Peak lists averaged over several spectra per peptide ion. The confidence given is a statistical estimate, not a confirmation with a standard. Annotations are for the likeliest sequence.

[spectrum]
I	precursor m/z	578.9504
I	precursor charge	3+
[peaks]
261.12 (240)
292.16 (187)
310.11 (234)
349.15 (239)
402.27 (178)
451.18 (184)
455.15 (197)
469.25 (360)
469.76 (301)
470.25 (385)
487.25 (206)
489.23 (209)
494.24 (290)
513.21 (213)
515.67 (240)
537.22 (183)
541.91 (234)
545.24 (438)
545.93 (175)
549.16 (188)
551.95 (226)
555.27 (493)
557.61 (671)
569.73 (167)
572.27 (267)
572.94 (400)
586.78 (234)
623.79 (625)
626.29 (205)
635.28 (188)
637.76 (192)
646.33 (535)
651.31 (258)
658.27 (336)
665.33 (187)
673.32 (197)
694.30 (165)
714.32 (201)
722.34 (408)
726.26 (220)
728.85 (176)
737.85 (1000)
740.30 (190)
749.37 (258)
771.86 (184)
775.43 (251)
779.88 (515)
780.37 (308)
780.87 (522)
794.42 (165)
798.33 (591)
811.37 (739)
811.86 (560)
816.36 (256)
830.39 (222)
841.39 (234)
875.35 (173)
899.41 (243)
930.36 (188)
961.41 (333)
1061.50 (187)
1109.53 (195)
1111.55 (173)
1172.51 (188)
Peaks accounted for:
mz,ion
261.12,b2
310.11,int. HGD
402.27,y4
469.25,y8^2
489.23,b4
545.24,b9^2
555.27,y10^2
557.61,p-CH4SO^3
572.94,p-H2O^3
623.79,y11^2
626.29,b5
646.33,y6
658.27,b11-H2O^2
673.32,y12^2
728.85,y13-H2O^2
737.85,y13^2
798.33,b7
811.37,y14^2
811.86,y14^2+i
961.41,b8
1109.53,y10
Match: LM(ox)EVHGDYKEDVGVK (confident)
Calculated mass: 1733.8294 Da
Share of listed intensity explained: 46%
Bond coverage: 9 of 14
Residues whose order the peaks leave open: G6-D7, E10-D11, V12-K15

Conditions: Biological source: Zea mays. Which fragmentation method? CID.